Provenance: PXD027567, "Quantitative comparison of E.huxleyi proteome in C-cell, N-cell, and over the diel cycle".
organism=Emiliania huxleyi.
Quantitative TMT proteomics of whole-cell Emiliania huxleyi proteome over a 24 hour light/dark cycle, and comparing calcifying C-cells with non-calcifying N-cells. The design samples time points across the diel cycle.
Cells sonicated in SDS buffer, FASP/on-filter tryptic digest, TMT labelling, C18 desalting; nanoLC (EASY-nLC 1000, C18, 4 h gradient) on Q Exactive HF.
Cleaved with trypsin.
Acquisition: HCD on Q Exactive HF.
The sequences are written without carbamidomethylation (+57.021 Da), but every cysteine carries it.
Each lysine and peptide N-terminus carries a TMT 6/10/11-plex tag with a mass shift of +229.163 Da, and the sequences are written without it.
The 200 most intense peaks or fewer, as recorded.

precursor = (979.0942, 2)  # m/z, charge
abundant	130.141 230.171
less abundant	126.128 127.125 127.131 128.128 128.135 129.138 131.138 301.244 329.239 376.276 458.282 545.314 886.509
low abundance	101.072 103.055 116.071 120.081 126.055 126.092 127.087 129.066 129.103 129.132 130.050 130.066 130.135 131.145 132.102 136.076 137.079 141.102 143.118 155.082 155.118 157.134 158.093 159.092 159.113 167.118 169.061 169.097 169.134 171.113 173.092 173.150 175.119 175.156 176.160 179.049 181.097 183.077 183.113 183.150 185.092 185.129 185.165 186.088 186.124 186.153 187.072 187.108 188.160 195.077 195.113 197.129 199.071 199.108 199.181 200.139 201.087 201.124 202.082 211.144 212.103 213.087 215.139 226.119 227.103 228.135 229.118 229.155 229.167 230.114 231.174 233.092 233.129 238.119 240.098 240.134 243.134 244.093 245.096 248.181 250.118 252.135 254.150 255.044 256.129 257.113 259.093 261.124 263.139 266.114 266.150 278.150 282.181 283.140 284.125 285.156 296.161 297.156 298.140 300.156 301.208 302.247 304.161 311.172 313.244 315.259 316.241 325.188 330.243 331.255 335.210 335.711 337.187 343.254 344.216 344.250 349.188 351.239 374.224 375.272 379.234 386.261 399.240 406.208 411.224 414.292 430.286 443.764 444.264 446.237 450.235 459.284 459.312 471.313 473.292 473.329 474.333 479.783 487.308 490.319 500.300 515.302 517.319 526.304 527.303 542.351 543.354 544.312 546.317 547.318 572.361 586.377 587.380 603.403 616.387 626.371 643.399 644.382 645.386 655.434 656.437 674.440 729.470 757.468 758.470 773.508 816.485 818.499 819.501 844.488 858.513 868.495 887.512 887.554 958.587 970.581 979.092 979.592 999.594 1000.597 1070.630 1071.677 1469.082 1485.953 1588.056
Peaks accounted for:
ion	m/z
reporter	126.128
reporter	127.125
reporter	127.131
reporter	128.128
reporter	128.135
reporter	129.132
reporter	129.138
reporter	130.135
reporter	130.141
reporter	131.138
reporter	131.145
tag ion	230.171
tag ion iso1	231.174
ANV internal	285.156
a1	301.244
a1 iso1	302.247
b1	329.239
b1 iso1	330.243
y1	376.276
a2	430.286
b2	458.282
b2 iso1	459.284
y2-NH3	473.292
y2	490.319
a3	517.319
b3-H2O	527.303
b3	545.314
b3 iso1	546.317
b3 iso2	547.318
y3-NH3	586.377
y3-NH3 iso1	587.380
y3	603.403
a4	616.387
b4-H2O	626.371
b4	644.382
b4 iso1	645.386
y4	674.440
a5	729.470
b5	757.468
b5 iso1	758.470
y5	773.508
a6	858.513
b6-H2O	868.495
b6	886.509
b6 iso1	887.512
y6	887.554
y7	958.587
precursor-NH3²⁺	970.581
precursor²⁺	979.092
precursor²⁺ iso1	979.592
b7	999.594
b7 iso1	1000.597
b8	1070.630
y8	1071.677
Best match: VESVLELANVALNK
Certainty: 0.99
Modifications: only the fixed ones
Calculated mass: 1956.1661 Da
Error: +3.9 ppm
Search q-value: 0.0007